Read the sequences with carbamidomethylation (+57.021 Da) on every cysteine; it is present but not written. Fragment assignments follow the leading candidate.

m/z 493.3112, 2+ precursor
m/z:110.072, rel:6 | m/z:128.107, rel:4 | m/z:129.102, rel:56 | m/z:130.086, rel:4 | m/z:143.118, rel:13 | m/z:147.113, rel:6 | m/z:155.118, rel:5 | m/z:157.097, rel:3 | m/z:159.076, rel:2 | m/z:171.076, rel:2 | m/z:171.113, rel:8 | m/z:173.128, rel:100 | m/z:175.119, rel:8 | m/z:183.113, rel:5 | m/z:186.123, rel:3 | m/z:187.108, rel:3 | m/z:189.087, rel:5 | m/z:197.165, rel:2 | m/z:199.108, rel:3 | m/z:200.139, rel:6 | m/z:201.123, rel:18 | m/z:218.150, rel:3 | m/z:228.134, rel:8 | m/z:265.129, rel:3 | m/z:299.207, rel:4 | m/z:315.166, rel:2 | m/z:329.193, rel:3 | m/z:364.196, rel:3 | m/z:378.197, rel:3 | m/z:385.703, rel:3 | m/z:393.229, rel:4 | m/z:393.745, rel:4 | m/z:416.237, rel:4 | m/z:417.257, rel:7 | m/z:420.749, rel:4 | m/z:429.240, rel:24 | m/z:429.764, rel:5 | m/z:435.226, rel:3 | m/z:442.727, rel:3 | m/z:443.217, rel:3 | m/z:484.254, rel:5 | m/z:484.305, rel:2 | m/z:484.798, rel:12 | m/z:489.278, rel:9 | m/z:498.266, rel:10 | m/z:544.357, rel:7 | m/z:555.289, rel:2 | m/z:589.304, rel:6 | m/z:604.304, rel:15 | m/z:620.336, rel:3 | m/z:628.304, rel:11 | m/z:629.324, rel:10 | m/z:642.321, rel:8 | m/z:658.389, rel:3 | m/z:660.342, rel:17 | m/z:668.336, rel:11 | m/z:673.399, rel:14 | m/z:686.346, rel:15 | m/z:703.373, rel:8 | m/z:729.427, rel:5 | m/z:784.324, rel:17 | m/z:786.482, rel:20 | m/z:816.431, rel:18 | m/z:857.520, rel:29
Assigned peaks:
mz,ion
147.11,y1
544.36,y4
673.40,y5
786.48,y6
393.75,y6^2+
857.52,y7
200.14,b2
129.10,y1-18
130.09,y1-17
420.75,y7-17^2+
183.11,b2-17
484.31,prec-18^2+
484.80,prec-17^2+
Sequence: KAIEQLRK - 99%
Mods: none | Calculated mass: 984.6080 Da | Error: -0.2 ppm | Intensity explained: 28% | Backbone bonds with an ion: 5 of 7 | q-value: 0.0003 | From protein: Serine hydroxymethyltransferase (A0A0F7SJC7) | Taxon: Phaffia rhodozyma | Neutral mass: 984.608 Da | Order not fixed by the main ion series: Q5-R7

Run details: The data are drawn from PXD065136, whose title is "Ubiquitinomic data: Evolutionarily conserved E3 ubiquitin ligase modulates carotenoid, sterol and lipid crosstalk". The material is from Phaffia rhodozyma. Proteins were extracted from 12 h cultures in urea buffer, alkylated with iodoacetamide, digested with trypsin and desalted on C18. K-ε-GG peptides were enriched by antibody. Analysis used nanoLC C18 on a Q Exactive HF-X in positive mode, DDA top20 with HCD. Experimental condition: strain: CBS 6938; material: cells; time: 12 h culture; extract: K-ε-GG ubiquitin remnant peptide enrichment. Cleavage enzyme: trypsin. Spectra from Q Exactive HF-X, fragmentation method HCD.